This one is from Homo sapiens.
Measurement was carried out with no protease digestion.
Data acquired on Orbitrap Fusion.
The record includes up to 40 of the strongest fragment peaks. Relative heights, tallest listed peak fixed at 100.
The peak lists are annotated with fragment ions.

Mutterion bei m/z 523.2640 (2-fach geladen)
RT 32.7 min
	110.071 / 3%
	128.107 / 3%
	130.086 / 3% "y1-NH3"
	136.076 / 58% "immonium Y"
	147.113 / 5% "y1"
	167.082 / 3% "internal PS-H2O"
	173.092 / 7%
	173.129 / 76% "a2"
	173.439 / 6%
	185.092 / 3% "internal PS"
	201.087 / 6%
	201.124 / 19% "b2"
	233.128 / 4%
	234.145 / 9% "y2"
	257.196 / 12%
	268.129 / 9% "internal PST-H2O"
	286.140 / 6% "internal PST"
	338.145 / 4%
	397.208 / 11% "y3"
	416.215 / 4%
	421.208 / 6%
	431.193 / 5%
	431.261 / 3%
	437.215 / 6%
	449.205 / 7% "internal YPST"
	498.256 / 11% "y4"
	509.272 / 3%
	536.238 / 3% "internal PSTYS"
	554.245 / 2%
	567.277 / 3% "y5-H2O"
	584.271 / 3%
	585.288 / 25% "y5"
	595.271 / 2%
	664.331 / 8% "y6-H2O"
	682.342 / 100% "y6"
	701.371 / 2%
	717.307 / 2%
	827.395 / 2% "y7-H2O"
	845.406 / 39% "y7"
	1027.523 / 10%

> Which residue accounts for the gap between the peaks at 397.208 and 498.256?
Delta = 101.048; match: threonine (T) (residue mass 101.048).

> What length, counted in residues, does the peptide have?
Peptide length = 9 residues.

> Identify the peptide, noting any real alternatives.
* SIYPSTYSK [secure]